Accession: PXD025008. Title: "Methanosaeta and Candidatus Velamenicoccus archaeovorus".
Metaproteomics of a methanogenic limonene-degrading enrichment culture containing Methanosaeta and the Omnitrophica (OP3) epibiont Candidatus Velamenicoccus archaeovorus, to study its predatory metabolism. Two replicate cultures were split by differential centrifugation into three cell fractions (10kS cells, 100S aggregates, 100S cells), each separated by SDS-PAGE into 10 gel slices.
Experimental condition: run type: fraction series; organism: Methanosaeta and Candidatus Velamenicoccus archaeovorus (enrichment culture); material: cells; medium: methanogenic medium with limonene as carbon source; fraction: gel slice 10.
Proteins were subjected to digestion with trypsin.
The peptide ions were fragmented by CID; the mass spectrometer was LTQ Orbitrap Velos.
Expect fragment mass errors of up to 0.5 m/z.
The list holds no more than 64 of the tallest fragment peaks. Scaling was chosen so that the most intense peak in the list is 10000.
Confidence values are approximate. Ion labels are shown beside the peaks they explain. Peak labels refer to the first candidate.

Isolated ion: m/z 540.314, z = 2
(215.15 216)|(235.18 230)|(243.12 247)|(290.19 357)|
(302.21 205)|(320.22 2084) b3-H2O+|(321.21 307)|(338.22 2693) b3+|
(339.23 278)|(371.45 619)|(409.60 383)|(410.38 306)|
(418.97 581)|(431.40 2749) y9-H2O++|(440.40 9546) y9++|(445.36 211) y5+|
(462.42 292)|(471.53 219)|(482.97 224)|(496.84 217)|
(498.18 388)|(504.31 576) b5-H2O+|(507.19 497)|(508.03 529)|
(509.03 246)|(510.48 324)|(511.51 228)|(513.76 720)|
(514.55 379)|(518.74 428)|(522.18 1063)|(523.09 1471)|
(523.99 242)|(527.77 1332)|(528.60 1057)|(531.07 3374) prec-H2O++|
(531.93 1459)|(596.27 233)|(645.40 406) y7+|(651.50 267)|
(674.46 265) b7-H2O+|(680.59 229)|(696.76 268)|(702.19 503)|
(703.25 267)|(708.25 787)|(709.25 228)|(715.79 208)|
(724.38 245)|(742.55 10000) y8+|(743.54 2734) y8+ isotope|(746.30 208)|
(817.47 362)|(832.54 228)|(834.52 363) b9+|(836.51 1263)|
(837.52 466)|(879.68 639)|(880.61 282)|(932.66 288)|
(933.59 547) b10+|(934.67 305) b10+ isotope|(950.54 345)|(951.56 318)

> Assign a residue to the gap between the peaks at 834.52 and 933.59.
Taking the difference yields 99.07, in agreement with valine (V), residue mass 99.07.

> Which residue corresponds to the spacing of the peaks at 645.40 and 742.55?
Spacing 97.15 -> proline (P), residue mass 97.05.

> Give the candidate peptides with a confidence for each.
{"SIHPSLGAAVK": "99%"}

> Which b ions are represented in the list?
b3, b9 and b10.